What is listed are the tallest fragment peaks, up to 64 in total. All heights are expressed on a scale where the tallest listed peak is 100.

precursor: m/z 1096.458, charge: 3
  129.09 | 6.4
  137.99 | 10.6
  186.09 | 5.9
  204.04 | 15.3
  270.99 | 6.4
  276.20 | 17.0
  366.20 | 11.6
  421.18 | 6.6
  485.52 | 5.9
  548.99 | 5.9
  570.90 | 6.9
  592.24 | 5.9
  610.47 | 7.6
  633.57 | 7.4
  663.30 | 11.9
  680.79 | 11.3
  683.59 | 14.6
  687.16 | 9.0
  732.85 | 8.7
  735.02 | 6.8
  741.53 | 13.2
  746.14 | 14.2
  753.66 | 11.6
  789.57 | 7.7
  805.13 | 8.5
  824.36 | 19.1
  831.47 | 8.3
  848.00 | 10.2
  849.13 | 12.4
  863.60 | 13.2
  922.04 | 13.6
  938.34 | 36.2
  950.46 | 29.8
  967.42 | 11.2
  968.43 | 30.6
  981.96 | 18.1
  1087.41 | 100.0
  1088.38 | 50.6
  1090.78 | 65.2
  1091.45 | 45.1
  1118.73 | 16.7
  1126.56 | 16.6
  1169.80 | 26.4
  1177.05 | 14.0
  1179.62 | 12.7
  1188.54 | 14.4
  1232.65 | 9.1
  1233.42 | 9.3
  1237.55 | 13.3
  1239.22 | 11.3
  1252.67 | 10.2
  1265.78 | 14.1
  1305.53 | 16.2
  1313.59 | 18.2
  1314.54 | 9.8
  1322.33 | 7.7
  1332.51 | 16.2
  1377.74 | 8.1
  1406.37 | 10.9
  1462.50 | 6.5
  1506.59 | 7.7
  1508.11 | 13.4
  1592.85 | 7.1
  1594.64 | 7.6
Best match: MERMDSSLPEEEEDEDKEAVNGSGSMETR, 0.90
Mods: none
Cleavages seen: 7 of 28
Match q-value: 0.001
Source protein: Membrane-associated guanylate kinase, WW and PDZ domain-containing protein 3 (Magi3, Q9EQJ9)
Species: Mus musculus
Observed mass: 3286.352 Da
Fragment annotation: 276.20 [y2], 663.30 [b5], 824.36 [y8], 938.34 [y9], 950.46 [b8], 1091.45 [y11-NH3], 1169.80 [y21(2+)], 1232.65 [b21(2+)], 1237.55 [y12], 1305.53 [b11], 1506.59 [b27(2+)]

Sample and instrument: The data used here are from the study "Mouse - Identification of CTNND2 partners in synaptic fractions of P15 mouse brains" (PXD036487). Species: Mus musculus. Recorded for this sample: strain: Swiss; material: brain synaptic membrane fraction; time: postnatal day 15. Proteins were digested with trypsin. Which instrument and fragmentation? Orbitrap Fusion and HCD. Expect fragment mass errors of up to 0.5 m/z.